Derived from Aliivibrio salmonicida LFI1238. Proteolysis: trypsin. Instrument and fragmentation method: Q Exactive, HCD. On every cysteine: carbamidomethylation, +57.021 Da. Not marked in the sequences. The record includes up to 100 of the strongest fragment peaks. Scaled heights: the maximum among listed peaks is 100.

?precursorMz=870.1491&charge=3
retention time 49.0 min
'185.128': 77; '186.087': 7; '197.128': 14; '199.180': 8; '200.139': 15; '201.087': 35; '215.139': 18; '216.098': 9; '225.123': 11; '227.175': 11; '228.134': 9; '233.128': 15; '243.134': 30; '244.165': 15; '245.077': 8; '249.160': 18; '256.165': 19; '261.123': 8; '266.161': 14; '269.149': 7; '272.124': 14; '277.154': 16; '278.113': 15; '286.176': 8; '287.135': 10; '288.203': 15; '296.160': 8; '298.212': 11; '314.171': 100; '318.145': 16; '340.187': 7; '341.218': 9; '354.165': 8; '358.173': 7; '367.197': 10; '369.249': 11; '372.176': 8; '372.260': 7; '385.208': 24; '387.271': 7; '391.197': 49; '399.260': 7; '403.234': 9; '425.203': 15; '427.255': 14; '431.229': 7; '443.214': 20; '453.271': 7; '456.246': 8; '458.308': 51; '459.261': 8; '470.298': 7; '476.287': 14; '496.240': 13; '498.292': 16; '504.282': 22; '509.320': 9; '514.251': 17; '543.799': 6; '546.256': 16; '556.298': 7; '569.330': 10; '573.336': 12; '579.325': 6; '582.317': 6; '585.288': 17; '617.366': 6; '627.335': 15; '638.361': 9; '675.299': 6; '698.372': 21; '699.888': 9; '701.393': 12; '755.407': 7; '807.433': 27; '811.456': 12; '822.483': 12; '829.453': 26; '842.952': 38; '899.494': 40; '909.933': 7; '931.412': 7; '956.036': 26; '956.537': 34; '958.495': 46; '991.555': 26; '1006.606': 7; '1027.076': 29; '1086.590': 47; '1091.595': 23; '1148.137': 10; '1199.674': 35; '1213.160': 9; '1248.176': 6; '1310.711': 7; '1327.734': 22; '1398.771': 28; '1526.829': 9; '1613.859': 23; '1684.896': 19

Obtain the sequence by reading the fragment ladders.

Neutral mass 2607.425 Da (precursor m/z 870.1491, 3+).

From the C-terminus, the y series, with water plus one proton (19.018) as its origin:
y2 288.203: +269.185 = a gap that could be L/I + R
y3 387.271: +99.068 = V
y4 458.308: +71.037 = A
y5 573.336: +115.028 = D
y6 701.393: +128.057 = Q
y7 829.453: +128.060 = Q
y8 958.495: +129.042 = E
y9 1086.590: +128.095 = K
y10 1199.674: +113.084 = L/I
y11 1327.734: +128.060 = Q
y12 1398.771: +71.037 = A
y13 1526.829: +128.058 = Q
y14 1613.859: +87.030 = S
y15 1684.896: +71.037 = A
Subtracting the last y ion from MH+: 923.54 = a gap of unknown composition

The b series goes from the N-terminus, and its starting value is a proton (1.007):
b2 185.128: +184.121 = a gap that could be A + L/I
b3 314.171: +129.043 = E
b4 427.255: +113.084 = L/I
b5 556.298: +129.043 = E
b6 627.335: +71.037 = A
b7 698.372: +71.037 = A
b8 811.456: +113.084 = L/I

Across the two ladders, b 811.456 to the complement of y 1684.896: 113.09 = L/I

That gives [184.121]ELEAALLASQAQLKEQQDAV[269.185]; these steps do not settle the rest. L stands for leucine or isoleucine, which have the same mass.

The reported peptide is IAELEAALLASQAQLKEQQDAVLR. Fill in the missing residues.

Gap 184.121 -> IA (184.121)
Gap 269.185 -> LR (269.185)
Total: 2607.423 Da calculated, 2607.425 Da from the precursor.

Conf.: 0.99
Identified fragments: 185.13 b2, 199.18 internal LL-CO, 201.09 internal AE, 215.14 internal EL-CO, 216.10 internal SQ, 225.12 internal EL-H2O, 227.18 internal LL, 243.13 internal EL, 256.17 internal AAL, 272.12 internal EAA, 286.18 a3, 287.14 internal ASQ, 288.20 y2, 296.16 b3-H2O, 298.21 internal ALL, 314.17 b3, 354.17 internal ELE-H2O, 358.17 internal ASQA, 369.25 internal AALL, 372.18 internal ELE, 385.21 internal LEAA, 387.27 y3, 399.26 a4, 427.26 b4, 443.21 internal AELE, 458.31 y4, 543.80 y9++, 556.30 b5, 573.34 y5, 627.34 b6, 698.37 b7, 699.89 y12++, 701.39 y6, 755.41 y13-NH3++, 807.43 y14++, 811.46 b8, 829.45 y7, 842.95 y15++, 899.49 y16++, 956.04 y17++, 956.54 y17++ M+1, 958.50 y8, 991.56 y18++, 1027.08 y19++, 1086.59 y9, 1091.60 y20++, 1148.14 y21++, 1199.67 y10, 1248.18 y23++, 1310.71 y11-NH3, 1327.73 y11, 1398.77 y12, 1526.83 y13, 1613.86 y14, 1684.90 y15
Probably co-isolated: LYNIIPYGIDEAGQIDYEEM(+15.99)EALAIEHKPK [z=4] - 244.17 y2, 277.15 b2, 372.26 y3, 391.20 b3, 504.28 b4, 509.32 y4, 617.37 b5, 638.36 y5, 822.48 y7, 1006.61 y9